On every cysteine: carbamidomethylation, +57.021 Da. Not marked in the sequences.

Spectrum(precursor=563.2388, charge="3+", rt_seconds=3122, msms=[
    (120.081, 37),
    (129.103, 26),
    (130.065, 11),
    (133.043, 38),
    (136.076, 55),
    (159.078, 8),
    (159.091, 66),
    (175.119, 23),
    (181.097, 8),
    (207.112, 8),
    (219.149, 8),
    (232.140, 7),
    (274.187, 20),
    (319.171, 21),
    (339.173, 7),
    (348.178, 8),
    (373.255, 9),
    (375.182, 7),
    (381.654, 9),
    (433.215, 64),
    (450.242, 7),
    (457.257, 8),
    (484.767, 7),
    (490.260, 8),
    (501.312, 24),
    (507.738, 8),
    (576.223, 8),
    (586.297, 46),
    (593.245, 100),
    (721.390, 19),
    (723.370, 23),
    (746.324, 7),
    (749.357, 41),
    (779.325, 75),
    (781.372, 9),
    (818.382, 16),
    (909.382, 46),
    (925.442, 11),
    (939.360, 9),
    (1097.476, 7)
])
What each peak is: [(175.12, "y1 +R"), (232.14, "y2 +G"), (319.17, "y3 +S"), (433.22, "y4 +N"), (593.25, "y5 +C"), (779.33, "y6 +W"), (939.36, "y7 +C"), (586.30, "b5"), (749.36, "b6 +Y"), (375.18, "b6^2"), (909.38, "b7 +C"), (576.22, "y5-17"), (381.65, "y6-17^2"), (133.04, "C(cam) immonium"), (136.08, "Y immonium"), (159.09, "W immonium")]
Proposed sequence: SNRVEYCWCNSGR
Match confidence: very high
Other contenders: none
PTMs: only the fixed ones | Protein: Tissue-type plasminogen activator (PLAT, P00750) | Protein positions: 63-75 | Protein's organism: Homo sapiens | Neutral mass: 1686.695 Da | Order not fixed by the main ion series: S1-E5

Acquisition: This one is from Homo sapiens. Conditions of this sample: strain: SKOV3; material: exosomes from cell culture; health: epithelial ovarian cancer; method: Q Exactive LC-MS/MS. Digestion of the proteins employed trypsin. Which fragmentation method? HCD.